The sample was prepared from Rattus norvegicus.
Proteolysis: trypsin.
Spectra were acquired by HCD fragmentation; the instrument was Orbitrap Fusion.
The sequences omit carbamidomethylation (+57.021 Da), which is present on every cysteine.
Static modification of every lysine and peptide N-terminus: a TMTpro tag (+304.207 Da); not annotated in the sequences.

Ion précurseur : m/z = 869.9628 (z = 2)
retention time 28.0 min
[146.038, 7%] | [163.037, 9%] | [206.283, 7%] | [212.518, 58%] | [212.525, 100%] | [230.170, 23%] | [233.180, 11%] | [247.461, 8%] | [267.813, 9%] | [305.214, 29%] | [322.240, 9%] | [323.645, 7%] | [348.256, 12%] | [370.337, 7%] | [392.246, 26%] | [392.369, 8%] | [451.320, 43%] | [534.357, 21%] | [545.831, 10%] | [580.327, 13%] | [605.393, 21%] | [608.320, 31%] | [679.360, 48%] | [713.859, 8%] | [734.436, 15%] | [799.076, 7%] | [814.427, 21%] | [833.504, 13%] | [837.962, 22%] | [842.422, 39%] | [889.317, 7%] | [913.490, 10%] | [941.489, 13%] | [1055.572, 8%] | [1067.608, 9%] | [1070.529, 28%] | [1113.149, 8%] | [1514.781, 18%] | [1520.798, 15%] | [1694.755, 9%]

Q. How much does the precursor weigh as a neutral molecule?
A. Applying (m/z − 1.00728) × 2 yields 1737.911 Da.

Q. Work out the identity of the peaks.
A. 305.21 is tag ion, 392.25 is b1, 451.32 is y1, 534.36 is y2-CH4SO, 580.33 is a3, 605.39 is y3-CH4SO, 608.32 is b3, 679.36 is b4, 734.44 is y4-CH4SO, 814.43 is a5, 833.50 is y5-CH4SO, 837.96 is parent-CH4SO(2+), 842.42 is b5, 913.49 is a6, 941.49 is b6, 1067.61 is y7-CH4SO, 1070.53 is b7

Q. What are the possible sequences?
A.
- SSEAYVEAM[+15.9949]K	0.99

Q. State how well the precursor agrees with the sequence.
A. Theoretical m/z 869.9625; mass error +0.4 ppm.